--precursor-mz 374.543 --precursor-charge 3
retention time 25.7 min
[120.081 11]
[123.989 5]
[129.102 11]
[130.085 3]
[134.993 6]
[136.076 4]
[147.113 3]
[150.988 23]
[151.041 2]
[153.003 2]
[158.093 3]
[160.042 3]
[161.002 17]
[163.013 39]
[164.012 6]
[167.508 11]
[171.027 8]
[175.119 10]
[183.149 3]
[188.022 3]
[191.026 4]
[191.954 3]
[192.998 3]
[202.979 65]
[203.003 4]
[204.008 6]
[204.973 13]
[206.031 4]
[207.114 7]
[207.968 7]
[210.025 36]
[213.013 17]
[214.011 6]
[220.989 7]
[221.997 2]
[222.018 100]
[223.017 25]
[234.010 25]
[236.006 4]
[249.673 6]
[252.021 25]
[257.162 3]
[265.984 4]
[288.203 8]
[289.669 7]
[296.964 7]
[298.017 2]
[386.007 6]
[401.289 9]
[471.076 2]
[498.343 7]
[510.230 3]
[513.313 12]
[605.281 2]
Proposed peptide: KYMSNPLLR
Assignment confidence: 90%
Molecular formula: C50H84N14O13S
Bond coverage: 5 of 8
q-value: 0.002
Neutral mass: 1120.607 Da
Peak annotations: 136.08 (immonium Y); 158.09 (y1-NH3); 175.12 (y1); 249.67 (y4²⁺); 288.20 (y2); 401.29 (y3); 498.34 (y4); 510.23 (b4)

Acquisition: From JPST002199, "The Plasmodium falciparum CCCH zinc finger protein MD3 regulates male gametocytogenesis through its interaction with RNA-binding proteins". Experimental condition: organism: Plasmodium falciparum. The enzyme used for digestion was trypsin. Fragmentation: HCD.